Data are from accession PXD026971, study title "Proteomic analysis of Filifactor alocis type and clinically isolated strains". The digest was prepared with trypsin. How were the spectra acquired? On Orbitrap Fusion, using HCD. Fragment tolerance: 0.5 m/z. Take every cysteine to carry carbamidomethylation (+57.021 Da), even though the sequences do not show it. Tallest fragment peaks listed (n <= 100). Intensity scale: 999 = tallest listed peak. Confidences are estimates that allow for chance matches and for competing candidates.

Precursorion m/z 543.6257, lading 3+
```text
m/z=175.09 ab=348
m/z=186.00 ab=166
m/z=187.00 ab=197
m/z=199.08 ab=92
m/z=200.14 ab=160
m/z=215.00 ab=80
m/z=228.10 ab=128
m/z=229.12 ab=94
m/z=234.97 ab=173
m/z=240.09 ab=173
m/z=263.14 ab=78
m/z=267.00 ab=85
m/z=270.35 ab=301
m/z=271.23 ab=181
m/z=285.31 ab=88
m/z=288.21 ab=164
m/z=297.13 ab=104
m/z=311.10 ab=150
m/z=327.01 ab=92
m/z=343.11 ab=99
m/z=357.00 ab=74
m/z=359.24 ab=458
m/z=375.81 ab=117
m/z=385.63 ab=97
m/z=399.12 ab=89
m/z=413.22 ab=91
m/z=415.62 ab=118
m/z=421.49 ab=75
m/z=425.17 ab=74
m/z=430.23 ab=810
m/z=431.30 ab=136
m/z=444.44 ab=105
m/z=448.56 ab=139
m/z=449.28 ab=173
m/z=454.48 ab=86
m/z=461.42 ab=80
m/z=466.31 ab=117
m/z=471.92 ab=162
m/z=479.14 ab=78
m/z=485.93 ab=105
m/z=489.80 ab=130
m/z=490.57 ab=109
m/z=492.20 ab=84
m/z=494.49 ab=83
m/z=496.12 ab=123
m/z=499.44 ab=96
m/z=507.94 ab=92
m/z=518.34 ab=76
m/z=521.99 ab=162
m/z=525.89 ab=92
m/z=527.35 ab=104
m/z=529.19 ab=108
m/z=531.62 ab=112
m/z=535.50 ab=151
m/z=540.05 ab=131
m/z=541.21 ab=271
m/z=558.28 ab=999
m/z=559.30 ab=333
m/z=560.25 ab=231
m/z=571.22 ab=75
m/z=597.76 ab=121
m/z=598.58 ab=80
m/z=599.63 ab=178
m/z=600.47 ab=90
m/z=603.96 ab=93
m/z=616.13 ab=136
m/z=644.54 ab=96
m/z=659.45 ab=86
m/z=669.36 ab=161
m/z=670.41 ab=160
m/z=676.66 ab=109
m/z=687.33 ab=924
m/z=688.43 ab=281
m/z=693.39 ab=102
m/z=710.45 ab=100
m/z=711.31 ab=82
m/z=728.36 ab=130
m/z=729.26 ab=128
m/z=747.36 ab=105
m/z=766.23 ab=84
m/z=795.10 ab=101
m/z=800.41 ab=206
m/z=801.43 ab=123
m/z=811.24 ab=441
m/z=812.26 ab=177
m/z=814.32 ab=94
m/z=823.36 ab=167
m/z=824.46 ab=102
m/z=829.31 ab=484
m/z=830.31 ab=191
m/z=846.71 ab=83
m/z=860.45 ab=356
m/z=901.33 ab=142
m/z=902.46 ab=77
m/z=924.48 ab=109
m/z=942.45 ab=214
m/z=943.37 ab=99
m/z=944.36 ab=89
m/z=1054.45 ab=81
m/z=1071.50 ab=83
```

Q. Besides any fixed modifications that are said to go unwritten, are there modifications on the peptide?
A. No reportable modification.

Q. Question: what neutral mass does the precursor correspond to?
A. Applying (m/z − 1.00728) × 3 yields 1627.855 Da.

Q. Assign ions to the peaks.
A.
y1 +R	175.09
y2 +L	288.21
y3 +A	359.24
y4 +A	430.23
y5 +Q	558.28
y6 +E	687.33
y7 +L	800.41
b2 +GK	186.00
b7	728.36
b8 +T	829.31
b9 +L	942.45
b9^2	471.92
b10 +E	1071.50
y4-NH3	413.22
y6-H2O	669.36
b9-H2O	924.48
a6	571.22
y4+i	431.30
y5+i	559.30
y6+i	688.43
y7+i	801.43
b8+i	830.31
b9+i	943.37

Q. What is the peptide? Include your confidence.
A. GKVEQGETLEQAALR (confidence 0.99)